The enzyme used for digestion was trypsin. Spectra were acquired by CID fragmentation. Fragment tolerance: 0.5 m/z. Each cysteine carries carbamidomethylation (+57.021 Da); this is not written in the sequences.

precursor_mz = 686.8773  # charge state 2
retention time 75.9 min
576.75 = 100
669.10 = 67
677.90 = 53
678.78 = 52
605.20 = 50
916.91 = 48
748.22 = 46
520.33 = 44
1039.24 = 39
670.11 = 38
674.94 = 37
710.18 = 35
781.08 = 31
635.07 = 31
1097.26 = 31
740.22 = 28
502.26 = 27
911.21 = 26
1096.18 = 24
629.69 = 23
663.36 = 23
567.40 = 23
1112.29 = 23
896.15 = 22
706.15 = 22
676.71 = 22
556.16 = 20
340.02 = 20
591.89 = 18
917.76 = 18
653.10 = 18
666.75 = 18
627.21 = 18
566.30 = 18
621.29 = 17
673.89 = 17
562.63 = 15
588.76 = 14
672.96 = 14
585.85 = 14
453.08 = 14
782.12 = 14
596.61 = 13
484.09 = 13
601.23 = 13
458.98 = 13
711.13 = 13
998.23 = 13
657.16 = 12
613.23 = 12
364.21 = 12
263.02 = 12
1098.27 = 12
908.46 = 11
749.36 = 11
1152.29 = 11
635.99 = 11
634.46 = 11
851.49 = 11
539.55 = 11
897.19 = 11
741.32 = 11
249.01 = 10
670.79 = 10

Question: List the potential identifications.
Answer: LYSLDGSAIIHAL
Est. probability: 98%
Alternatives: n/a

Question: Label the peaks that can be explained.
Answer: 677.90 [p-18^2]; 781.08 [y8]; 1096.18 [y11]; 896.15 [y9]; 706.15 [y7-18]; 340.02 [y3]; 591.89 [b5]; 566.30 [y5]; 453.08 [y4]; 782.12 [y8 isotope]; 458.98 [b4-18]; 1152.29 [b11-18]; 897.19 [y9 isotope]; 249.01 [a2]

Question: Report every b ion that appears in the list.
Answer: b5.

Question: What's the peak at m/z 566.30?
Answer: It is y5 at m/z 566.30: the last 5 residues (IIHAL), charge 1+.

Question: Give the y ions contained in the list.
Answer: y3, y4, y5, y8, y9 and y11.

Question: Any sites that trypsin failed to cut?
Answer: No site was missed.